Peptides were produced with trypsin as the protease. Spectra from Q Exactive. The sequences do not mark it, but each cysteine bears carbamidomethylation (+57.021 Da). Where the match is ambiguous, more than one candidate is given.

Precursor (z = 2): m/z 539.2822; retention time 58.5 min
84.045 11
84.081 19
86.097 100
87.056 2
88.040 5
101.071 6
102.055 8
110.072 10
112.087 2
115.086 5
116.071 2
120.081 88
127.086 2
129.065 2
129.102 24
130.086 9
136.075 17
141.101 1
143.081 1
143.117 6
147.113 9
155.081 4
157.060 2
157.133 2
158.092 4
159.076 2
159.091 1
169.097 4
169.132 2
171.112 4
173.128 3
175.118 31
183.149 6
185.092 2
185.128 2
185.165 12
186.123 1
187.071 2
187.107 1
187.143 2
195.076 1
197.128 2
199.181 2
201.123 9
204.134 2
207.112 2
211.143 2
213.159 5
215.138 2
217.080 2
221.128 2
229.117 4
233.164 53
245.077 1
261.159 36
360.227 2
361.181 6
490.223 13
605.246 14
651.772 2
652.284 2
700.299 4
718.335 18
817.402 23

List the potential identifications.
#1 FLVLDEADR (very strong, 99%)

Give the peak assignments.
175.118: y_1, 361.181: y_3, 490.223: y_4, 605.246: y_5, 718.335: y_6, 817.402: y_7, 261.159: b_2, 360.227: b_3, 158.092: y_1-NH3, 233.164: a_2, 159.076: int. AD-CO, 185.165: int. LV-CO, 187.071: int. AD, 201.123: int. LD-CO, 213.159: int. LV, 217.080: int. DE-CO, 229.117: int. LD, 245.077: int. DE, 84.045: imm(E-H2O), 86.097: imm(L/I), 88.040: imm(D), 102.055: imm(E), 112.087: imm(R-NH3), 120.081: imm(F)